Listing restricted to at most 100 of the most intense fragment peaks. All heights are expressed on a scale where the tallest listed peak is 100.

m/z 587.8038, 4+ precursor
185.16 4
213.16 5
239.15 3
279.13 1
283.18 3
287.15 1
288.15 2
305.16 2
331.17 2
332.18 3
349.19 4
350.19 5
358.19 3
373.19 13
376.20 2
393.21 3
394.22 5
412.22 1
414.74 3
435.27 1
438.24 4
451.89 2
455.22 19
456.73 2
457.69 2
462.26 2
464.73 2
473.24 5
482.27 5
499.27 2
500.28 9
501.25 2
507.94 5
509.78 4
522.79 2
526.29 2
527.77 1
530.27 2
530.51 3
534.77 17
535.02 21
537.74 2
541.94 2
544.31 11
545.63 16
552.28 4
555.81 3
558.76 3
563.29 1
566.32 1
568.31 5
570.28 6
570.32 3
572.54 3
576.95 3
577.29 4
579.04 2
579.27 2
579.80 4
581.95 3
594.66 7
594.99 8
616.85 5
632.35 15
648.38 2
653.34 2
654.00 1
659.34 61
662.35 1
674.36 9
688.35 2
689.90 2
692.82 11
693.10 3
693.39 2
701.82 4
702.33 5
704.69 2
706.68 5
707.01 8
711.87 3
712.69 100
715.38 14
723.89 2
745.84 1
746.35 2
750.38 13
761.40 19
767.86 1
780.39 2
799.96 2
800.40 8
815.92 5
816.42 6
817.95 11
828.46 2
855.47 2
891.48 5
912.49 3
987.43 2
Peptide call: VLC[+57.0215]PGC[+57.0215]KSVDTLLDKDSATRL (prob. 0.99)
Modified residues: carbamidomethylation on C3 and carbamidomethylation on C6; Molecular formula: C98H170N28O34S2; Error: -0.6 ppm; Intensity explained: 45%; Bond coverage: 9 of 20; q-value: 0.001; Protein's organism: Chlamydomonas reinhardtii; Neutral mass: 2347.186 Da; Residues the ladder does not order: P4-S8, L13-K15, D16-L21
Peaks accounted for: y_6 (662.35), y_9²⁺ (509.78), y_10²⁺ (566.32), y_11²⁺ (616.85), y_12²⁺ (674.36), y_13²⁺ (723.89), y_18³⁺ (659.34), y_19³⁺ (712.69), y_19⁴⁺ (534.77), y_20³⁺ (750.38), b_2 (213.16), b_3 (373.19), b_9²⁺ (501.25), b_10²⁺ (558.76), y_13-NH3²⁺ (715.38), a_2 (185.16), y_19⁴⁺+i (535.02)

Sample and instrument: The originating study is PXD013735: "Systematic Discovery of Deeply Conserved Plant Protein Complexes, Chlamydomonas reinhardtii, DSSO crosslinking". The specimen is from Chlamydomonas reinhardtii. Sample conditions: run type: fraction series; strain: UTEX 90; material: whole-cell native extract; treatment: DSSO crosslinking (0.5 mM, 1 hour); extract: size exclusion chromatography fraction of native extract; fraction: SEC fraction 14. The peptides come from proteins digested with chymotrypsin. The spectra come from Orbitrap Fusion Lumos, and fragmentation was by CID.